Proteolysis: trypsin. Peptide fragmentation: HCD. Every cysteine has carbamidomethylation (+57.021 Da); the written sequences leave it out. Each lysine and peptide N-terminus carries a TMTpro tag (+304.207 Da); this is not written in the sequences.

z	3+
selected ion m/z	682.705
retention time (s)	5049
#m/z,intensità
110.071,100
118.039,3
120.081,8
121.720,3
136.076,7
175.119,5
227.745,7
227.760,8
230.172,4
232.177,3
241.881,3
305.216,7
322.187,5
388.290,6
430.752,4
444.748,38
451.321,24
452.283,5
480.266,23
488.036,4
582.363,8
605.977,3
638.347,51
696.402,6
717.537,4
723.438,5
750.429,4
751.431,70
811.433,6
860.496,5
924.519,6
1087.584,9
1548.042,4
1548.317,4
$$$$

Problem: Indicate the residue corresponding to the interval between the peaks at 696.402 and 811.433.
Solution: The separation is 115.031, consistent with aspartate (D) at residue mass 115.027.

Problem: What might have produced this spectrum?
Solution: FADLHAYLDNMK
Posterior probability: 99%
Runners-up: none found

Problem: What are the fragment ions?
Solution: 110.07 [immonium H], 120.08 [immonium F], 136.08 [immonium Y], 305.22 [intact tag], 322.19 [int LHA], 444.75 [b5^2+], 451.32 [y1], 452.28 [b1], 480.27 [b6^2+], 582.36 [y2], 638.35 [b3], 696.40 [y3], 723.44 [a4], 751.43 [b4], 811.43 [y4], 924.52 [y5], 1087.58 [y6]